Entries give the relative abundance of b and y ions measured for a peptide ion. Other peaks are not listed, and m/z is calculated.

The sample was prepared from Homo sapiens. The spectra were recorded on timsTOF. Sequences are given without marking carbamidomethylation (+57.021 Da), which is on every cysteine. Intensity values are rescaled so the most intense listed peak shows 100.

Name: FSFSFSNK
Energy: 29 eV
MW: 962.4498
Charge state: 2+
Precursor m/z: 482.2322
mz;Abund;Annotation
348.188;76.90;y3+
495.256;26.37;y4+
582.288;54.93;y5+
729.357;39.55;y6+
816.389;100.00;y7+

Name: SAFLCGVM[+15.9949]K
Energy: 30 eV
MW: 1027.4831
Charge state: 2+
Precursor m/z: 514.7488
mz;Abund;Annotation
294.148;95.70;y2+
306.145;51.61;b3+
393.217;87.11;y3+
450.238;60.21;y4+
610.269;100.00;y5+
723.353;66.65;y6+
870.421;69.87;y7+
941.458;84.96;y8+

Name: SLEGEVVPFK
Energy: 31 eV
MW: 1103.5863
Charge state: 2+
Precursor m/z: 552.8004
mz;Abund;Annotation
294.181;37.35;y2+
391.234;100.00;y3+
490.302;30.76;y4+
516.230;36.82;b5+
589.371;7.14;y5+
615.298;43.95;b6+
714.367;58.25;b7+
718.413;29.13;y6+
775.435;96.14;y7+
904.477;18.68;y8+

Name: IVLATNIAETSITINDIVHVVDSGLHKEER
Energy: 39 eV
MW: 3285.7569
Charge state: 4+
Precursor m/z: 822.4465
mz;Abund;Annotation
349.683;27.20;y5++
397.281;45.61;b4+
478.251;96.48;y8++
498.329;39.48;b5+
612.372;22.80;b6+
698.358;21.06;y5+
703.363;70.17;y12++
725.456;49.12;b7+
752.897;88.57;y13++
809.439;100.00;y14++
923.974;92.97;y16++
925.535;64.89;b9+
955.496;66.65;y8+
1026.583;67.53;b10+
1031.040;35.96;y18++
1070.522;52.64;y9+
1087.582;78.08;y19++
1131.098;67.53;y20++
1181.622;59.67;y21++
1238.668;19.30;b24++
1246.143;64.01;y22++
1268.659;49.12;y11+
1281.661;49.12;y23++

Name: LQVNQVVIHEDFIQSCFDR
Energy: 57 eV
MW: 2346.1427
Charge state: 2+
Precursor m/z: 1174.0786
mz;Abund;Annotation
597.245;24.17;y4+
682.388;76.90;b6+
684.277;90.09;y5+
781.457;49.44;b7+
894.541;100.00;b8+
1453.616;49.44;y11+
1535.822;12.08;b13+
1665.769;27.47;y13+

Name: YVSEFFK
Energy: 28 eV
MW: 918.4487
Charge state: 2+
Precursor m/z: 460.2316
mz;Abund;Annotation
294.181;60.79;y2+
441.250;54.64;y3+
570.292;70.02;y4+
657.324;100.00;y5+
756.393;93.07;y6+

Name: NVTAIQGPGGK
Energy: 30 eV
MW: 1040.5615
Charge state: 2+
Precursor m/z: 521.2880
mz;Abund;Annotation
204.134;22.02;y2+
214.119;12.12;b2+
315.166;15.95;b3+
358.208;49.49;y4+
386.203;15.36;b4+
415.230;54.54;y5+
499.287;13.54;b5+
543.289;44.43;y6+
656.373;53.96;y7+
727.410;80.22;y8+
828.457;100.00;y9+
838.442;9.30;b9+
927.526;20.40;y10+

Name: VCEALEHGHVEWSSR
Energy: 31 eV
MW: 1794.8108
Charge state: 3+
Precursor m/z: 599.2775
mz;Abund;Annotation
260.106;44.04;b2+
349.183;55.96;y3+
389.149;34.52;b3+
460.186;43.46;b4+
479.230;31.54;y8++
517.230;73.83;b9++
535.262;51.17;y4+
547.760;88.09;y9++
612.281;39.28;y10++
664.305;36.30;y5+
668.823;83.94;y11++
704.342;100.00;y12++
763.373;46.44;y6+
768.863;57.71;y13++
839.372;24.40;b7+
848.878;36.30;y14++
896.393;35.72;b8+
900.432;29.17;y7+
957.454;37.50;y8+
1033.452;52.39;b9+
1094.513;29.17;y9+
1223.555;15.48;y10+